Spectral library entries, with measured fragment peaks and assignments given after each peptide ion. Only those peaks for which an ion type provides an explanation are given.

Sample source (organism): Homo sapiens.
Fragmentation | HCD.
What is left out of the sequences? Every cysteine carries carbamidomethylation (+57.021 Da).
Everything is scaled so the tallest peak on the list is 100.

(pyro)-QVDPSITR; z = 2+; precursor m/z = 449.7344
112.087 6 imm R-NH3
157.097 20 internal PS-CO
158.091 10 y1-NH3
167.081 33 internal PS-H2O
173.128 4 internal SI-CO
175.118 44 y1
183.112 81 a2
185.092 34 internal PS
201.123 5 internal SI
211.107 36 b2
213.086 9 internal DP
259.139 13 y2-NH3
276.166 94 y2
287.171 94 y5²⁺
326.134 11 b3
389.250 41 y3
458.274 9 y4-H2O
476.281 100 y4
492.207 7 b5-H2O
555.324 9 y5-H2O
573.334 94 y5
623.303 10 b6
688.360 5 y6
P(correct): 0.99